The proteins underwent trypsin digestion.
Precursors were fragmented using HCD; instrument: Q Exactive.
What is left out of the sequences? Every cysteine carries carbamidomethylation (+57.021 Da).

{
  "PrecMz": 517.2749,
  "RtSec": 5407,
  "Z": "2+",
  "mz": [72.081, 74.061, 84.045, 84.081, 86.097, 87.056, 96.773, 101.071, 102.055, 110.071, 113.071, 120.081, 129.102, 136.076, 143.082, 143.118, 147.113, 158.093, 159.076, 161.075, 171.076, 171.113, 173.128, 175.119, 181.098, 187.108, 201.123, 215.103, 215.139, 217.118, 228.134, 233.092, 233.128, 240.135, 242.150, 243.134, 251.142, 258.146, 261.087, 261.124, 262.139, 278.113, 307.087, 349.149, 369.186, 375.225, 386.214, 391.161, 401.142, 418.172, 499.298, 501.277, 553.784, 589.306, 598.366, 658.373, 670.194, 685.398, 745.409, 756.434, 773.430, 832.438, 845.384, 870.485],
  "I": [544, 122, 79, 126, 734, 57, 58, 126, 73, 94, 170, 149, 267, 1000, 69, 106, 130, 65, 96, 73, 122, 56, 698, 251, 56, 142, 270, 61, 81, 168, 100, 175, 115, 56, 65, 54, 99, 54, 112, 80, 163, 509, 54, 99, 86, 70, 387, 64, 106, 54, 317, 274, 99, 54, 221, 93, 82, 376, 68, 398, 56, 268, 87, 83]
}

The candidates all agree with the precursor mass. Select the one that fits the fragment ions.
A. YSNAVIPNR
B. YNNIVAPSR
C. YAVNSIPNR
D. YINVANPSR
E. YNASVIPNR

E; YNASVIPNR.

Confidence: 99%
Peak identities: y1 = 175.119, y3 = 386.214, y4 = 499.298, y5 = 598.366, y6 = 685.398, y7 = 756.434, y8 = 870.485, b2 = 278.113, b3 = 349.149, y1-NH3 = 158.093, y3-NH3 = 369.186, b2-NH3 = 261.087, b4-H2O = 418.172, int AS = 159.076, int SV = 187.108, int ASV-H2O = 240.135, int ASV = 258.146, V immonium = 72.081, L/I immonium = 86.097, N immonium = 87.056, Y immonium = 136.076